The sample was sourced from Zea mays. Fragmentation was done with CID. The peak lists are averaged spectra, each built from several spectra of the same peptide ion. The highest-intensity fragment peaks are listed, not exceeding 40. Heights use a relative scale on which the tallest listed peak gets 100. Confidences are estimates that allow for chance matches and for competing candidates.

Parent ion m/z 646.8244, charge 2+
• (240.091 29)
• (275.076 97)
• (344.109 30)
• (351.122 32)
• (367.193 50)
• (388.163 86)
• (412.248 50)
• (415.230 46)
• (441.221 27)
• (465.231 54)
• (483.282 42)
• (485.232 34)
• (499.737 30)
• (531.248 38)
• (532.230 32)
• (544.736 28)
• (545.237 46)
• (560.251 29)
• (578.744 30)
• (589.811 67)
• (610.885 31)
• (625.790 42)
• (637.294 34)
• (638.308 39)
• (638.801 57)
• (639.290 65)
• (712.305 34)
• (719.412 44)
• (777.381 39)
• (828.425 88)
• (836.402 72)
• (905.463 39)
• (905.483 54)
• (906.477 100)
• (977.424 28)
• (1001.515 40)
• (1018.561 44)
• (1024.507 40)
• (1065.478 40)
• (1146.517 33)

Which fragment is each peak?
275.08 → b(2)
367.19 → y(3)
388.16 → b(3)
638.31 → p-NH3^2
638.80 → p-NH3^2 M+1
712.31 → b(6)-H2O
719.41 → y(6)
905.48 → y(8)
1001.52 → y(9)-NH3
1018.56 → y(9)
1146.52 → b(10)

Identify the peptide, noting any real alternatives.
C(cam)NLADRPVGYK - 0.99

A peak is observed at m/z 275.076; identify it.
mz=275.076; ion=b(2); description=the first 2 residues (CN), charge 1+

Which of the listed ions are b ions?
b2, b3 and b10.

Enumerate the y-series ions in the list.
y3, y6, y8 and y9.